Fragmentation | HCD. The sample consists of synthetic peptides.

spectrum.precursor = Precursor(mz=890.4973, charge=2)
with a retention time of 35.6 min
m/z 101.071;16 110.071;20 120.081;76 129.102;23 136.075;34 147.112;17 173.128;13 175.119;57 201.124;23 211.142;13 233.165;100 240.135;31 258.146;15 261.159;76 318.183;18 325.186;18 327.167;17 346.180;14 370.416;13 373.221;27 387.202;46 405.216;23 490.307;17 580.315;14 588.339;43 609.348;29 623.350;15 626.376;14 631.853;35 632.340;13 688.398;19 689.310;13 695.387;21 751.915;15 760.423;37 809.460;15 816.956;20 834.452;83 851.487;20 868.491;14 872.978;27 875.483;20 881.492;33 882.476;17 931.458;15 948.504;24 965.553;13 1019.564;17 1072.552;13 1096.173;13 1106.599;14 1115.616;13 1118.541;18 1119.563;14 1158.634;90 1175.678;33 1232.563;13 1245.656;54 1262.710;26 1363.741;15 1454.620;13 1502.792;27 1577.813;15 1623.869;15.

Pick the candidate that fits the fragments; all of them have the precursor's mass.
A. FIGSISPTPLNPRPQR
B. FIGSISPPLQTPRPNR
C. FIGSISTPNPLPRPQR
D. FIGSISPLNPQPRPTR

(D)
Ion matches (b and y): 11 for A, 12 for B, 11 for C and 14 for D.

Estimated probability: 0.99
Explained peaks:
101.071: immonium Q
120.081: immonium F
173.128: internal-SI-CO
175.119: y1
201.124: internal-SI
233.165: a2
240.135: internal-IGS-H2O
258.146: internal-IGS
261.159: b2
318.183: b3
325.186: internal-PLN
373.221: y3
387.202: b4-H2O
405.216: b4
588.339: y10++
609.348: y5-NH3
623.350: y11-NH3++
626.376: y5
631.853: y11++
688.398: y12++
695.387: b13-H2O++
751.915: y14-NH3++
760.423: y14++
816.956: y15++
834.452: y7-NH3
851.487: y7
881.492: prec-H2O++
948.504: y8-NH3
1158.634: y10-NH3
1175.678: y10
1262.710: y11